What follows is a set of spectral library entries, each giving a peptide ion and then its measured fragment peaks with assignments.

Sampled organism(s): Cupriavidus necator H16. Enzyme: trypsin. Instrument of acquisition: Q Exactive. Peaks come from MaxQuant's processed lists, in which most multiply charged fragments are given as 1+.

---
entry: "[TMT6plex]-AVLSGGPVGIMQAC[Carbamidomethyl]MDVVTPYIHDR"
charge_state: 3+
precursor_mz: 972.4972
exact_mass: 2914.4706
peak_list:
  - [101.0719, 12, "Q immonium"]
  - [104.0540, 18, "M immonium"]
  - [110.0722, 20, "H immonium"]
  - [112.0877, 6, "R-NH3 immonium"]
  - [116.0717, 9]
  - [120.0819, 24]
  - [133.0435, 9, "C(cam) immonium"]
  - [136.0765, 26, "Y immonium"]
  - [143.1189, 18, "GI-CO internal"]
  - [155.0819, 9, "GP internal"]
  - [158.0935, 11, "y1-NH3"]
  - [159.0927, 12]
  - [167.0938, 28]
  - [169.0983, 11]
  - [169.1346, 16, "PV-CO internal"]
  - [171.1140, 10, "GI internal"]
  - [172.0731, 6]
  - [172.1097, 8, "QA-CO internal"]
  - [173.1507, 11]
  - [175.1200, 54, "y1"]
  - [185.0932, 7]
  - [185.1294, 6]
  - [186.0883, 7]
  - [186.1249, 6]
  - [197.1299, 11, "PV internal"]
  - [198.1252, 6]
  - [200.1042, 13, "QA internal"]
  - [200.1407, 17]
  - [226.1200, 8]
  - [228.1359, 18]
  - [230.1715, 56, "whole tag"]
  - [232.0764, 8, "AC[Carbamidomethyl] internal"]
  - [233.1301, 6]
  - [244.0944, 7]
  - [254.1504, 8, "GPV internal"]
  - [260.1079, 15, "MQ internal"]
  - [272.1735, 9]
  - [285.1573, 16]
  - [290.1468, 6, "y2"]
  - [298.1416, 10]
  - [301.2082, 9, "b1"]
  - [331.1457, 7, "MQA internal"]
  - [343.1623, 6]
  - [343.2565, 7]
  - [345.1994, 6]
  - [357.7228, 7]
  - [376.2776, 37]
  - [384.2268, 8]
  - [400.2773, 14, "b2"]
  - [405.2289, 44]
  - [406.2499, 22]
  - [407.1073, 9, "C[Carbamidomethyl]MD internal"]
  - [410.1784, 9, "y3-NH3"]
  - [427.2065, 12, "y3"]
  - [441.7853, 8]
  - [461.2373, 7, "VTPY internal"]
  - [471.2227, 10]
  - [483.2946, 8]
  - [513.3630, 23, "b3"]
  - [540.2891, 8, "y4"]
  - [540.8367, 8]
  - [572.3995, 10, "a4"]
  - [582.3821, 7, "b4-H2O"]
  - [600.3918, 8, "b4"]
  - [615.3677, 14]
  - [650.3434, 6]
  - [657.4139, 12, "b5"]
  - [673.3220, 6]
  - [703.3539, 7, "y5"]
  - [714.4363, 79, "b6"]
  - [783.3836, 7, "y6-NH3"]
  - [800.4055, 39, "y6"]
  - [809.4446, 6]
  - [811.4888, 7, "b7"]
  - [857.4255, 8]
  - [882.5642, 10, "a8"]
  - [901.4578, 24, "y7"]
  - [908.5176, 32]
  - [910.5601, 54, "b8"]
  - [967.5819, 100, "b9"]
  - [979.5570, 55]
  - [1000.5272, 24, "y8"]
  - [1064.6486, 16]
  - [1080.6655, 30, "b10"]
  - [1092.6385, 39]
  - [1099.5901, 15, "y9"]
  - [1163.6791, 38]
  - [1211.6934, 9, "b11"]
  - [1214.6188, 19, "y10"]
  - [1234.7147, 28]
  - [1345.6550, 9, "y11"]
  - [1346.6403, 6]
  - [1347.7966, 22]
  - [1359.7179, 7]
  - [1494.6573, 21]
  - [1505.6764, 11, "y12"]
  - [1576.7213, 8, "y13"]
  - [1835.8350, 8, "y15"]
  - [1906.0687, 14]
  - [1944.0479, 32]
Estimated probability: 99%